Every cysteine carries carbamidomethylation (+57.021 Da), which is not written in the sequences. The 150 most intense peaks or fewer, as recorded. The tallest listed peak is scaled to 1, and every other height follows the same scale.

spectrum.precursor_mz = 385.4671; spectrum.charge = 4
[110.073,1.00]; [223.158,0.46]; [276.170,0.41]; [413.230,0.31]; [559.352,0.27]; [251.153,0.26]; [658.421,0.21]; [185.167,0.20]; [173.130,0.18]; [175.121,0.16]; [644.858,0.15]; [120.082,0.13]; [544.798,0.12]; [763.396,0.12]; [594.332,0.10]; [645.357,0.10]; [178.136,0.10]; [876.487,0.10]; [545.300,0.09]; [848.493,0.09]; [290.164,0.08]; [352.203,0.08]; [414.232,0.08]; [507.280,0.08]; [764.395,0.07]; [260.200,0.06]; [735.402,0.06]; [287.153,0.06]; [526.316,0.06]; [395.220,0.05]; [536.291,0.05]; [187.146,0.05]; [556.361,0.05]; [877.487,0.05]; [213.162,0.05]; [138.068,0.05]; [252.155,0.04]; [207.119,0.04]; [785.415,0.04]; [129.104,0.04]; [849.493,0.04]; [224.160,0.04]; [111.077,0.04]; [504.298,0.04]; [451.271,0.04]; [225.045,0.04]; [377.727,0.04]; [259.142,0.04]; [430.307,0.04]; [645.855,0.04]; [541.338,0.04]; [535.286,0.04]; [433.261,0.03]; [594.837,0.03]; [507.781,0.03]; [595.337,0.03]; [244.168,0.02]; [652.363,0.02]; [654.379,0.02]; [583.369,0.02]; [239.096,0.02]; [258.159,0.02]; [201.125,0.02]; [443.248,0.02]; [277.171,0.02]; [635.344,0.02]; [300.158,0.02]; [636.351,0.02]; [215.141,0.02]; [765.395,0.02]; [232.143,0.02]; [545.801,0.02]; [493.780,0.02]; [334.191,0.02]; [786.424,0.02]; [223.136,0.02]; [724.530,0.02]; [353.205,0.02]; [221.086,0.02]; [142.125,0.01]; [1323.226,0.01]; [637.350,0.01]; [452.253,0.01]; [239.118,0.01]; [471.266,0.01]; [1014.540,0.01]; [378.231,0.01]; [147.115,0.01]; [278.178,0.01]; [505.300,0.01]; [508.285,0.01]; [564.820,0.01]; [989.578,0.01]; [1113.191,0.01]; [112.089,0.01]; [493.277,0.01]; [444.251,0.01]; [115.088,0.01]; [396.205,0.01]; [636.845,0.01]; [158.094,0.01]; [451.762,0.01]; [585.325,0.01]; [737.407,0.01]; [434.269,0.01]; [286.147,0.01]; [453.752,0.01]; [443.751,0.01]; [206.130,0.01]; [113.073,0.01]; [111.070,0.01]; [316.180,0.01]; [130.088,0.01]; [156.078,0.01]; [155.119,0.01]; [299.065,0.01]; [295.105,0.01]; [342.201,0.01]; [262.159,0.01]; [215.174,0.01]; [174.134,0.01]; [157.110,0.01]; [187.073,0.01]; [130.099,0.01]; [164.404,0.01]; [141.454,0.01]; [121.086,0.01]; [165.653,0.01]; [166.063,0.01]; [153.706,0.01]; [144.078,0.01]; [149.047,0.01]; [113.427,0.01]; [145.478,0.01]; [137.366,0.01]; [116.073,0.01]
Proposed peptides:
1. HITVFRMQLHTR: secure
Monoisotopic mass: 1537.8300 Da; Matched intensity: 66%; Observed mass: 1537.839 Da
Peak labels: 110.07 = immonium H, 111.08 = immonium H 13C, 112.09 = immonium R-NH3, 120.08 = immonium F, 121.09 = immonium F 13C, 157.11 = y1-H2O, 158.09 = y1-NH3, 173.13 = int. TV-CO, 174.13 = int. TV-CO 13C, 175.12 = y1, 187.15 = int. IT-CO, 201.13 = int. TV, 207.12 = y3²⁺, 215.14 = int. IT, 223.16 = a2, 224.16 = a2 13C, 239.12 = int. HT, 251.15 = b2, 252.16 = b2 13C, 258.16 = y2-H2O, 259.14 = y2-NH3, 276.17 = y2, 277.17 = y2 13C, 334.19 = b3-H2O, 352.20 = b3, 353.21 = b3 13C, 377.73 = b6²⁺, 378.23 = b6²⁺ 13C, 395.22 = y3-H2O, 396.21 = y3-NH3, 413.23 = y3, 414.23 = y3 13C, 433.26 = b4-H2O, 443.25 = b7²⁺, 443.75 = b7²⁺ 13C, 444.25 = b7²⁺ 13C2, 451.27 = b4, 471.27 = y7²⁺, 504.30 = int. TVFR, 505.30 = int. TVFR 13C, 507.28 = b8²⁺, 507.78 = b8²⁺ 13C, 508.29 = b8²⁺ 13C2, 526.32 = y4, 536.29 = y8-NH3²⁺, 544.80 = y8²⁺, 545.30 = y8²⁺ 13C, 545.80 = y8²⁺ 13C2, 585.33 = y9-H2O²⁺, 594.33 = y9²⁺, 594.84 = y9²⁺ 13C, 595.34 = y9²⁺ 13C2, 644.86 = y10²⁺, 645.36 = y10²⁺ 13C, 645.86 = y10²⁺ 13C2, 654.38 = y5, 785.42 = y6, 786.42 = y6 13C

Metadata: This sample is of Homo sapiens origin. Digestion: trypsin. Spectra were acquired by HCD fragmentation.